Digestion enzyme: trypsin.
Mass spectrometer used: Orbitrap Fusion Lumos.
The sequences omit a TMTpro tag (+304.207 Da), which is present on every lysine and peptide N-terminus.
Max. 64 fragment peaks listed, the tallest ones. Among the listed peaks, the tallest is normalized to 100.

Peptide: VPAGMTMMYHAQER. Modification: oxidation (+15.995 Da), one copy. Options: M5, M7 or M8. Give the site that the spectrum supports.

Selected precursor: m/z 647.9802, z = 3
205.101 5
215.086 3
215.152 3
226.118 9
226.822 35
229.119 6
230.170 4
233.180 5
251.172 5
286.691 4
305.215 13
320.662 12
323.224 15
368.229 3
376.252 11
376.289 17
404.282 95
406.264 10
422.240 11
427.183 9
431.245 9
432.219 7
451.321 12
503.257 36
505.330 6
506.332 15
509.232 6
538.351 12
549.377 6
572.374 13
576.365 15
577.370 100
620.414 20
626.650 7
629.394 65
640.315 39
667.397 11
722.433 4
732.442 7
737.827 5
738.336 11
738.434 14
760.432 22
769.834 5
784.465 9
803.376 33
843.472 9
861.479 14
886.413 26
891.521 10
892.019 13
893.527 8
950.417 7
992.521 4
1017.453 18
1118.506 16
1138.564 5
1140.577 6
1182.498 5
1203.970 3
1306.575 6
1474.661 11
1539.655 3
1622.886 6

Modification site M8, peptide VPAGMTMM[Oxidation]YHAQER. The site that agrees with y7+ at 950.417 and b7+ at 992.521 is M8 and not M7. Supporting ion data: b5+ at 760.432, b6+ at 861.479 and y7+ at 950.417. Fit: M8, not M5.

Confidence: firm, 99%
Labelled peaks: PAG internal (226.118), tag ion (305.215), y5++ (320.662), a1+ (376.289), b1+ (404.282), y3+ (432.219), y4+ (503.257), b3+ (572.374), p-CH4SO+++ (626.650), b4+ (629.394), y5+ (640.315), a5+ (732.442), y13-CH4SO++ (737.827), b5+ (760.432), y13++ (769.834), y6+ (803.376), b6-H2O+ (843.472), b6+ (861.479), y7-CH4SO+ (886.413), y7+ (950.417), b7+ (992.521), y8-CH4SO+ (1017.453), y9-CH4SO+ (1118.506), y9+ (1182.498), y13-CH4SO+ (1474.661)